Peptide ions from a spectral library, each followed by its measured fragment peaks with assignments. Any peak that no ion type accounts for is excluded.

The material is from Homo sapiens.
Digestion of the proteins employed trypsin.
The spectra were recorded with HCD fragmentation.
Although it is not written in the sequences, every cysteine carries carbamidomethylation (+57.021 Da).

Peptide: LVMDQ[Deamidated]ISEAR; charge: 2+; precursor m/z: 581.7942
175.119	9	y1
185.165	69	a2
201.125	2	int. IS
213.160	33	b2
219.081	2	int. MD-CO
245.078	2	int. DQ[Deamidated]
246.156	12	y2
247.075	8	int. MD
375.201	3	y3
376.117	8	int. MDQ[Deamidated]
459.228	1	b4
462.231	22	y4
489.203	3	int. MDQ[Deamidated]I
575.315	18	y5
588.270	2	b5
686.351	3	y6-H2O
704.356	27	y6
819.383	43	y7
932.410	3	y8-H2O
950.423	100	y8
1049.491	8	y9
Chance of being right: 0.99